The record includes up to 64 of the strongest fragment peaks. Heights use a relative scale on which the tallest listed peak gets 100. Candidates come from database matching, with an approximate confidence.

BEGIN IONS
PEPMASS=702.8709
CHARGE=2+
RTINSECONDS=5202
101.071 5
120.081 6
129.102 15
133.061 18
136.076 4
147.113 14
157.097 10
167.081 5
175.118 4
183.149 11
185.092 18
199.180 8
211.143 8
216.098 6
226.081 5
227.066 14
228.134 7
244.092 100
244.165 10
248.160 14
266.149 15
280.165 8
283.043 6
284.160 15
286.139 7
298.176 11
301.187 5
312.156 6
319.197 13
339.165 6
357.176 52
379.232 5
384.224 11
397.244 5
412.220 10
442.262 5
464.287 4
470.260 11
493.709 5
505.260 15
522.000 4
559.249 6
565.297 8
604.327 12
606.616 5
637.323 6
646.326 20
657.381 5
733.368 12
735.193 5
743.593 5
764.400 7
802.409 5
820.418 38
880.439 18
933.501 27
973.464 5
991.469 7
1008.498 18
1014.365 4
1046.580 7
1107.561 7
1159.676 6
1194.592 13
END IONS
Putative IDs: {"LPSVQFEVADATK": 0.99}
PTMs: none | Calculated monoisotopic mass: 1403.7296 Da | Intensity explained: 46% | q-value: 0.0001 | Protein: phosphoethanolamine N-methyltransferase (pmt, A0A671VYI3) | Location: 330-342 | Measured neutral mass: 1403.727 Da | Residues whose order the peaks leave open: A9-D10
Peaks accounted for:
147.113,y1
248.160,y2
319.197,y3
505.260,y5
604.327,y6
733.368,y7
880.439,y8
1008.498,y9
1107.561,y10
1194.592,y11
646.326,y12++
211.143,b2
298.176,b3
397.244,b4
129.102,y1-H2O
301.187,y3-H2O
991.469,y9-NH3
637.323,y12-H2O++
280.165,b3-H2O
379.232,b4-H2O
183.149,a2
266.149,int PSV-H2O
284.160,int PSV
286.139,int VAD
357.176,int VADA
412.220,int PSVQ
101.071,immonium Q
120.081,immonium F

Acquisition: Sample origin: Sparus aurata. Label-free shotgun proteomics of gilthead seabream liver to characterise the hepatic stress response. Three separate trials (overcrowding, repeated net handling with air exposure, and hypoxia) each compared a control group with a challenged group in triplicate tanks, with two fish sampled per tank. Proteins were subjected to digestion with trypsin. The data come from Q Exactive.